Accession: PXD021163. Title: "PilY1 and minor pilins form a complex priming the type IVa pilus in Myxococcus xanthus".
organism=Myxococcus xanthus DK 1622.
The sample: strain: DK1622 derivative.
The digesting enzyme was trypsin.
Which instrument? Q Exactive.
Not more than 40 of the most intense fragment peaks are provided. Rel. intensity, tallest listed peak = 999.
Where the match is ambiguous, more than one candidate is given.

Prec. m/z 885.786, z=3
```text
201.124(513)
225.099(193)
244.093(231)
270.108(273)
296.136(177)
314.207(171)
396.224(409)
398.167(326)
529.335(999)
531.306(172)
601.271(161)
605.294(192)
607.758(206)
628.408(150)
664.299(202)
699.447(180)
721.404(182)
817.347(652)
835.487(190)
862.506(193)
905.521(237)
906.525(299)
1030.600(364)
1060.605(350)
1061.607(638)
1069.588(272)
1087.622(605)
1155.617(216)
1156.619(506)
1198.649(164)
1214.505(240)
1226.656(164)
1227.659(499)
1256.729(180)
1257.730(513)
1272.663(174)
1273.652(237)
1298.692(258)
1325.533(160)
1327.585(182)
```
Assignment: SHAYAATDPGDQLLQGPAYAVPTALK (fairly confident)
Modifications: none
Calculated mass: 2654.3340 Da
Explained intensity: 53%
Protein's organism: Myxococcus xanthus
Measured neutral mass: 2654.336 Da
Ion assignments: 225.099 b2; 244.093 internal DQ; 270.108 internal DPG; 296.136 b3; 314.207 y3-NH3; 396.224 internal LQGP; 398.167 internal PGDQ; 529.335 y5; 601.271 b6; 607.758 b12++; 628.408 y6; 664.299 b13++; 699.447 y7; 817.347 b8; 862.506 y8; 1030.600 y10; 1069.588 y11-H2O; 1087.622 y11; 1198.649 y12-NH3; 1214.505 b12; 1327.585 b13
Probable co-eluting peptide: EVDQAASYALTGAVFAR/2 at m/z 884.95, with 721.404 y7; 905.521 y9; 1155.617 y11; 1226.656 y12